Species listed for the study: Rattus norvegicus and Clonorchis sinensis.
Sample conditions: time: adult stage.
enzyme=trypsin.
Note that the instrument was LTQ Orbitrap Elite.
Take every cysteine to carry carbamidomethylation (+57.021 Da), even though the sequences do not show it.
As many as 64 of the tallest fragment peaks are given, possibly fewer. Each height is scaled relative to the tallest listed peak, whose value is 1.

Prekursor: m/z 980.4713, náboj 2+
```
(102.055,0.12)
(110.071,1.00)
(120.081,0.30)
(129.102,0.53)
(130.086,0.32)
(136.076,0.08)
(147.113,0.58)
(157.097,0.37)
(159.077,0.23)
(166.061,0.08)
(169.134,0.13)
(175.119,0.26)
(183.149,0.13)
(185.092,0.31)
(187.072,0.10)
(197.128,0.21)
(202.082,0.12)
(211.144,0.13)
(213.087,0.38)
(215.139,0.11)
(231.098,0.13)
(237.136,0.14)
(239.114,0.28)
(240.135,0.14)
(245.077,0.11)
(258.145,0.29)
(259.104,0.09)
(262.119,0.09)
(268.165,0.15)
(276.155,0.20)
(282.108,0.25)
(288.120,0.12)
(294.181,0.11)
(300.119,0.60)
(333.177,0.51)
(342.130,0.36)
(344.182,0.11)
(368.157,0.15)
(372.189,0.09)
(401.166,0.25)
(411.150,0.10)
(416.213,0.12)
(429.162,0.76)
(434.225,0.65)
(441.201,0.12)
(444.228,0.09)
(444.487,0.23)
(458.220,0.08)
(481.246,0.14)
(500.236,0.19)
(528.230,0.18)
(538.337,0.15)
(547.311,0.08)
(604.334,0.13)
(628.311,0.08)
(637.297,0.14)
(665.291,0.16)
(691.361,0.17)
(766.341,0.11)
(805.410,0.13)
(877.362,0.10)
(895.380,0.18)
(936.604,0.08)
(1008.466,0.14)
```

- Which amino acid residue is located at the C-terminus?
  Lysine (K)

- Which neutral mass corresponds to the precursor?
  Computed: 1958.928 Da. Method: (m/z − 1.00728) × 2.

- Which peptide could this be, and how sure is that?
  {"SPDEVHTELFNSGITGEK": "firm, 99%"}

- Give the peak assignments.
  * 102.06 = immonium E
* 110.07 = immonium H
* 120.08 = immonium F
* 129.10 = y1-H2O
* 130.09 = y1-NH3
* 147.11 = y1
* 157.10 = a2
* 159.08 = internal TG
* 185.09 = b2
* 187.07 = internal GE
* 197.13 = internal IT-H2O
* 202.08 = internal NS
* 213.09 = internal PD
* 215.14 = internal IT
* 231.10 = internal TE
* 237.14 = internal VH
* 239.11 = internal HT
* 245.08 = internal DE
* 258.15 = y2-H2O
* 259.10 = internal NSG
* 262.12 = internal FN
* 276.16 = y2
* 282.11 = b3-H2O
* 288.12 = internal TGE
* 300.12 = b3
* 333.18 = y3
* 342.13 = internal PDE
* 344.18 = internal TEL
* 368.16 = internal HTE
* 372.19 = internal NSGI
* 401.17 = a4
* 411.15 = b4-H2O
* 416.21 = y4-H2O
* 429.16 = b4
* 434.23 = y4
* 441.20 = internal PDEV
* 500.24 = a5
* 528.23 = b5
* 547.31 = y5
* 604.33 = y6
* 637.30 = a6
* 665.29 = b6
* 691.36 = y7
* 766.34 = b7
* 805.41 = y8
* 877.36 = b8-H2O
* 895.38 = b8
* 1008.47 = b9

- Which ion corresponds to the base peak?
  m/z 110.071: immonium H, the immonium ion of histidine.

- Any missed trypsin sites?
  No, none.

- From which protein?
  Glucose-6-phosphate isomerase (CLF_111059, H2KV24, Clonorchis sinensis), residues 434 to 451; it is shared, with other genes numbering 1.